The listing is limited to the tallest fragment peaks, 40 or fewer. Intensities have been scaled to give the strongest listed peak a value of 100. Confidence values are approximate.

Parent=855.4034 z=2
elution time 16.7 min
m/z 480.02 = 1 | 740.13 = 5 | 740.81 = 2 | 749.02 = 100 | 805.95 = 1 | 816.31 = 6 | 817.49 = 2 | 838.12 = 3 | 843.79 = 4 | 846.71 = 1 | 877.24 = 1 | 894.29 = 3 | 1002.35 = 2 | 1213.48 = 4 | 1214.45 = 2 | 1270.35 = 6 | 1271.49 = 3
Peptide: VNPEGPNGEPDLEGSAK, 0.90
Molecular formula: C71H112N20O29 | Calculated monoisotopic mass: 1708.7904 Da | Intensity explained: 82% | Protein: Catalase-peroxidase (katG, O73955) | Position in protein: 208-224 | Organism: Halobacterium salinarum | Cleavage: one end was not made by the enzyme
Explained peaks: 749.02: y15++ | 816.31: y8 | 1213.48: y12 | 894.29: b9 | 817.49: y8 isotope | 1214.45: y12 isotope | 1002.35: y10 | 877.24: b9-NH3

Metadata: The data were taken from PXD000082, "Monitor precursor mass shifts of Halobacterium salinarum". Species in the dataset: Halobacterium salinarum and Homo sapiens. Recorded for this sample: strain: NRC-1; material: gas vesicle-depleted cell lysate; medium: complex Halobacterium medium with trace metals (CM+). Protease: trypsin. Note that the data were acquired on LTQ Orbitrap with CID fragmentation. Fragment m/z values are accurate only to about 0.5.